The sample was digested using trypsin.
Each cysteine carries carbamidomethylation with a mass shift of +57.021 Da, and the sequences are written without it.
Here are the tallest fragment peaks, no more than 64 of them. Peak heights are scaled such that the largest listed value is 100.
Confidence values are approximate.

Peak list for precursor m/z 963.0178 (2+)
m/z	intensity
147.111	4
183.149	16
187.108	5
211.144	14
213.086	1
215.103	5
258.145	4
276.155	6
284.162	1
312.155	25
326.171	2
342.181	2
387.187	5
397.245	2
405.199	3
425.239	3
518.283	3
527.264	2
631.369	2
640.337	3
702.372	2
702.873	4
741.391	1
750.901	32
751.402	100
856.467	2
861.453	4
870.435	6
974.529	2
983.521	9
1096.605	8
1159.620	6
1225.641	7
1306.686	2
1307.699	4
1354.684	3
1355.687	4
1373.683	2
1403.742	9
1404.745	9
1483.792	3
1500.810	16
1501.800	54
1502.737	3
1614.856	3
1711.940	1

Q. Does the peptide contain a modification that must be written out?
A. Yes, this peptide has deamidation on Q16.

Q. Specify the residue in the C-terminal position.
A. Lysine [K].

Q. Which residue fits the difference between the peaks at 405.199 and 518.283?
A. The residue matching the gap of 113.084 is leucine or isoleucine (L/I), residue mass 113.084.

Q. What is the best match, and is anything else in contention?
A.
1. DVPLPPFGQLTEIIEQ[+0.9840]K (confidence 0.99)

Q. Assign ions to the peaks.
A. 750.901 (y13++), 312.155 (b3), 1500.810 (y13), 1404.745 (y12 13C), 1403.742 (y12), 276.155 (y2), 1159.620 (y10), 215.103 (b2), 387.187 (y3-H2O), 187.108 (a2), 258.145 (y2-H2O), 147.111 (y1), 861.453 (y7), 518.283 (y4), 405.199 (y3), 425.239 (b4), 527.264 (PPFGQ internal), 342.181 (PPF internal), 702.372 (y12++), 397.245 (a4), 631.369 (y5), 1306.686 (y11), 284.162 (a3)

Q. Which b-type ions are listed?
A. b2, b3 and b4.

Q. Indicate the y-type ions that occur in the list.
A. y1, y2, y3, y4, y5, y7, y10, y11, y12 and y13.

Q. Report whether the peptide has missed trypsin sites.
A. No.